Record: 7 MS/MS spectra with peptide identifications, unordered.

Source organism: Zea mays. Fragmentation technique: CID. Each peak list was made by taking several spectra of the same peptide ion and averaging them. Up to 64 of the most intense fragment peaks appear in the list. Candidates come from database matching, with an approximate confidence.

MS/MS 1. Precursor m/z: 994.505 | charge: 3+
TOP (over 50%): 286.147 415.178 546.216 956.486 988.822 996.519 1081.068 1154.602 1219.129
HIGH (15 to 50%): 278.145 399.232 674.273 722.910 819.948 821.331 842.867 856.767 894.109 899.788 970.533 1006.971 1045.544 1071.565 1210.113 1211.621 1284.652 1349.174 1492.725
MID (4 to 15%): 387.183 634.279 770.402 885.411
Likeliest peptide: DGIEMQFATNHVGHFLLTHLLLDTMK (prob. 90%)
Intensity explained: 53%
Annotated peaks:
y2	278.15
a4	387.18
b4	415.18
b5	546.22
b6	674.27
y12 2+	722.91
y14 2+	819.95
b7	821.33
b15 2+	842.87
y8	970.53
precursor-NH3 3+	988.82
y18 2+	1045.54
y9	1071.57
y19 2+	1081.07
y20 2+	1154.60
y21-NH3 2+	1210.11

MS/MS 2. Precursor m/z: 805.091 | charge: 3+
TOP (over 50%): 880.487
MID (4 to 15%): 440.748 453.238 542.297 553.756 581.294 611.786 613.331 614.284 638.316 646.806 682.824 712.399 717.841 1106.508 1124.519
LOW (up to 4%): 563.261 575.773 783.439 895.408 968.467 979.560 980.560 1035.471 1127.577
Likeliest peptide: AAAPAAGAGGEAASAPAAAVPAVAPGAAAR (prob. 90%)
Intensity explained: 82%
Annotated peaks:
y10 2+	440.75
b6	453.24
y6	542.30
b8	581.29
y7	613.33
b9	638.32
y8	712.40
y9	783.44
y10	880.49
b12	895.41
y11	979.56
y11 isotope	980.56
b14-H2O	1035.47
b15-H2O	1106.51
b15	1124.52
y28-NH3 2+	1127.58

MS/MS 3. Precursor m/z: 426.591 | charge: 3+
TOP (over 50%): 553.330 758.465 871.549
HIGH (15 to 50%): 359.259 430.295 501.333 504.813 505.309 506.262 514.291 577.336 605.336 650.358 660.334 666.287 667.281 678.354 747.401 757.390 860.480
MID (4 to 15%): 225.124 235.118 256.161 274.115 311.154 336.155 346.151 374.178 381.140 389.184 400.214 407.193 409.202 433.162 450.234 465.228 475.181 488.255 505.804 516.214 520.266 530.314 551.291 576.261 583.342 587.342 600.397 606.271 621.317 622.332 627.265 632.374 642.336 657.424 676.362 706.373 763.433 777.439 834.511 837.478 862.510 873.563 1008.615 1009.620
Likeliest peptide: ATPHITGVAALVK (prob. 99%)
Intensity explained: 54%
Annotated peaks:
PH internal	235.12
AAL internal	256.16
y3	359.26
b4-H2O	389.18
b4	407.19
y4	430.30
y5	501.33
y10 2+	504.81
y10 2+ isotope	505.31
y10 2+ 2nd isotope	505.80
PHITG internal	506.26
b5	520.27
y11 2+	553.33
y6	600.40
PHITGV internal	605.34
b6	621.32
a7	650.36
y7	657.42
b7-H2O	660.33
b7	678.35
y8	758.47
b8	777.44
y9	871.55
y10	1008.62
y10 isotope	1009.62

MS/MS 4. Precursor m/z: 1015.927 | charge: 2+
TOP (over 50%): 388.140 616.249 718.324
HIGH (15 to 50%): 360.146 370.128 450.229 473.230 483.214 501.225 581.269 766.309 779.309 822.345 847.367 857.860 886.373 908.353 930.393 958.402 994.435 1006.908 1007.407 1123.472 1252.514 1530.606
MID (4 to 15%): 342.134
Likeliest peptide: DGSGAIDYEEFEHMMTAK (prob. 99%)
Intensity explained: 94%
Annotated peaks:
a5	360.15
b5-H2O	370.13
b5	388.14
y4	450.23
a6	473.23
b6-H2O	483.21
b6	501.23
y5	581.27
b7	616.25
y6	718.32
b8	779.31
y13 2+	822.35
y7	847.37
y14 2+	857.86
y15 2+	886.37
b9	908.35
y17 2+	958.40
y8	994.44
precursor-H2O 2+	1006.91
precursor-NH3 2+	1007.41
y9	1123.47
y10	1252.51
y12	1530.61

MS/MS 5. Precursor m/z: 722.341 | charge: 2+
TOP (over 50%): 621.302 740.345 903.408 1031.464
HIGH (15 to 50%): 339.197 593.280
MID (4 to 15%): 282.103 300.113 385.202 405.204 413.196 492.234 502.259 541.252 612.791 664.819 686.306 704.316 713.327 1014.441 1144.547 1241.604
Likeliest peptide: DSPLQYFTSGGGSK (prob. 99%)
Intensity explained: 100%
Annotated peaks:
b3-H2O	282.10
b3	300.11
PLQ internal	339.20
a4	385.20
y5	405.20
b4	413.20
y6	492.23
PLQY internal	502.26
b5	541.25
y7	593.28
y12-NH3 2+	612.79
y12 2+	621.30
y13 2+	664.82
b6-H2O	686.31
b6	704.32
precursor-H2O 2+	713.33
y8	740.35
y9	903.41
y10-NH3	1014.44
y10	1031.46
y11	1144.55
y12	1241.60

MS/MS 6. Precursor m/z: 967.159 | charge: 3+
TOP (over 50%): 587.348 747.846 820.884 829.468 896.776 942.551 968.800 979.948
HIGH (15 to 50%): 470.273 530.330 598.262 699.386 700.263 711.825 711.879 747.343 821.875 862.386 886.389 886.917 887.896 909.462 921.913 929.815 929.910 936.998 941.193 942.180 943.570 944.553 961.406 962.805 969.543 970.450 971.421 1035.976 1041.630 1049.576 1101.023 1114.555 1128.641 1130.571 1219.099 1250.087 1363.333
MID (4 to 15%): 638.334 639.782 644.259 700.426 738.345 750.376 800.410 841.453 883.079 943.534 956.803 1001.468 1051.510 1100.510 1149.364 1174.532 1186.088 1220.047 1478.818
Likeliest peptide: ASSVHRPTNDEDIAFMSVIELGELIR (prob. 90%)
Intensity explained: 46%
Annotated peaks:
y4	530.33
y5	587.35
b6	638.33
y6	700.43
b13 2+	711.83
b14-H2O 2+	738.35
b14 2+	747.34
b14 2+ isotope	747.85
b15 2+	820.88
y7	829.47
b16 2+	886.39
y16-NH3 2+	909.46
b17 2+	929.91
y8	942.55
y8 isotope	943.57
b18-H2O 2+	970.45
b19 2+	1035.98
y9	1041.63
b20 2+	1100.51
b20 2+ isotope	1101.02
y10	1128.64
b23 2+	1250.09

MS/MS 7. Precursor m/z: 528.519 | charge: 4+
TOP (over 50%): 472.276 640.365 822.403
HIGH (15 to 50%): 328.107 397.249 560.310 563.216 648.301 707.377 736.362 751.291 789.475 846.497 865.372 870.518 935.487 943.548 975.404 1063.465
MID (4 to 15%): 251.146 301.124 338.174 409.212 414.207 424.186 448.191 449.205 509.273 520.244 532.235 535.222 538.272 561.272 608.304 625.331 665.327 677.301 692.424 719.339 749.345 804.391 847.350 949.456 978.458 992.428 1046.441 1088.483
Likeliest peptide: AQISHAQPDDLIDFYHLK (prob. 90%)
Intensity explained: 49%
Annotated peaks:
PDD internal	328.11
ISH internal	338.17
y3	397.25
ISHA internal	409.21
YHL internal	414.21
SHAQ internal	424.19
FYH internal	448.19
b5-NH3	520.24
b10 2+	532.24
y4	560.31
FYHL internal	561.27
DFYH internal	563.22
b6	608.30
y5	707.38
b7-NH3	719.34
b7	736.36
y6-H2O	804.39
y6	822.40
y7	935.49
b10-NH3	1046.44
b10	1063.47